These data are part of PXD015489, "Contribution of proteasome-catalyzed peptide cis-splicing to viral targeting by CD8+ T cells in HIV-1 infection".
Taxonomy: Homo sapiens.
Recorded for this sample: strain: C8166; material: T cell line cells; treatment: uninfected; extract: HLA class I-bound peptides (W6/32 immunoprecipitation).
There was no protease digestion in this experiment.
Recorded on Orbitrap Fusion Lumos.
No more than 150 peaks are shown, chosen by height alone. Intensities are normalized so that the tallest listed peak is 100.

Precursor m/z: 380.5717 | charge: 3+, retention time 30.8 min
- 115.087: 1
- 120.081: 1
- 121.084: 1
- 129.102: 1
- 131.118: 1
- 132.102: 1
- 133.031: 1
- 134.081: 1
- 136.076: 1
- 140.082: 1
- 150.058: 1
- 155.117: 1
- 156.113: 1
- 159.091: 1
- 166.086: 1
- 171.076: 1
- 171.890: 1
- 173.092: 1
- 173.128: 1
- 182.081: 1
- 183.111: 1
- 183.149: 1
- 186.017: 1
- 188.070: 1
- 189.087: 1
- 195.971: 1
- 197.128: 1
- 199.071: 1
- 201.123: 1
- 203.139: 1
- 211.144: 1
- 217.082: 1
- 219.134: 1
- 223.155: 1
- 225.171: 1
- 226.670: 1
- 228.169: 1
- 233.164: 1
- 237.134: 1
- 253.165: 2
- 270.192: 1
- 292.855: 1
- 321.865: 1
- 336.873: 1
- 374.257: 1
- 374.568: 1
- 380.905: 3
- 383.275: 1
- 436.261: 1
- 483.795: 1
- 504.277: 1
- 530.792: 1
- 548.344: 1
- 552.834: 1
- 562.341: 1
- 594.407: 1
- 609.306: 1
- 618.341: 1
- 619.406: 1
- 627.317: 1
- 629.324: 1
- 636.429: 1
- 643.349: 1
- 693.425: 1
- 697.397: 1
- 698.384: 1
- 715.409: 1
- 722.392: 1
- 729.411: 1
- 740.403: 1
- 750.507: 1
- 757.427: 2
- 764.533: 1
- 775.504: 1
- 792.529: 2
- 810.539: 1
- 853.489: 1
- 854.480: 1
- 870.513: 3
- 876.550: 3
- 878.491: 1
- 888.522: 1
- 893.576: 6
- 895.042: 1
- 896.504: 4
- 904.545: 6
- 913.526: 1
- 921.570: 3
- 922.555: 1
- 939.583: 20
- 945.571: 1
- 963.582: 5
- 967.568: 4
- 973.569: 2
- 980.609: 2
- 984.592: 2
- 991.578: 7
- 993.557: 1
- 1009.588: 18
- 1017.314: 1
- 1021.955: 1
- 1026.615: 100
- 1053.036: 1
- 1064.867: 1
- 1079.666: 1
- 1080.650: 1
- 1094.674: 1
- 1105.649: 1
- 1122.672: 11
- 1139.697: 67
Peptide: LRLPRRESL
Estimated probability: 0.99
PTMs: none
Molecular formula: C49H90N18O13
Theoretical neutral mass: 1138.6935 Da
Error: -0.2 ppm
Cleavages seen: 7 of 8
From protein: Uncharacterized protein LINC03040 (LINC03040, Q8N319)
Protein positions: 166-174
Species: Homo sapiens
Measured neutral mass: 1138.693 Da
Peak assignments: y1 (132.102), LP-CO internal (183.149), ES-CO internal (189.087), ES-H2O internal (199.071), y2-H2O (201.123), LP internal (211.144), ES internal (217.082), y2 (219.134), b2-NH3 (253.165), b2 (270.192), p-H2O+++ (374.568), b3 (383.275), y4 (504.277), b5-NH3 (619.406), b5 (636.429), y5-NH3 (643.349), y6-NH3 (740.403), y6 (757.427), a6 (764.533), b6-NH3 (775.504), b6 (792.529), y7-NH3 (853.489), y7 (870.513), a7 (893.576), b7-NH3 (904.545), b7 (921.570), b8-NH3 (991.578), y8-NH3 (1009.588), y8 (1026.615), p (1139.697)